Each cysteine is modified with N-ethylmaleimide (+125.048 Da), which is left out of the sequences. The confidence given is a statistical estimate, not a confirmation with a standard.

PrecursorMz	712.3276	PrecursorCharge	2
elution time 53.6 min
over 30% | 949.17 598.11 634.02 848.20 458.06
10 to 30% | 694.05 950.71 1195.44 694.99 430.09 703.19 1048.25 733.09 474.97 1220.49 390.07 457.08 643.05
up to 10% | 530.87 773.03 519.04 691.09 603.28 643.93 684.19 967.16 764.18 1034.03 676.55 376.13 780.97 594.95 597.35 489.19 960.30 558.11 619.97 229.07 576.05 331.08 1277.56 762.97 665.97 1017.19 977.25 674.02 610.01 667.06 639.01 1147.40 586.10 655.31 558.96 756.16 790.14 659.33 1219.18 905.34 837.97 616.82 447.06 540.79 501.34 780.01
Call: FGGNVTDVDEWGK 99%
Modifications: none | Formula: C63H90N16O22 | Calculated mass: 1422.6416 Da | Precursor error: -0.6 ppm | Share of listed intensity explained: 48% | Backbone bonds with an ion: 8 of 12 | Precursor neutral mass: 1422.641 Da | Stretches of unproven order: F1-N4, G12-K13
Ion assignments: y3 = 390.07; a5 = 447.06; b5-H2O = 457.08; b5-NH3 = 458.06; b5 = 474.97; y4 = 519.04; b6-H2O = 558.11; b6 = 576.05; y5 = 634.02; b7-NH3 = 674.02; b7 = 691.09; precursor-H2O++ = 703.19; y6 = 733.09; b8 = 790.14; y7 = 848.20; y8 = 949.17; b10-NH3 = 1017.19; y9 = 1048.25; b11 = 1220.49

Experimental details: Proteolytic enzyme: trypsin. Spectra were recorded on Orbitrap Fusion Lumos using CID fragmentation. Fragment tolerance: 0.5 m/z.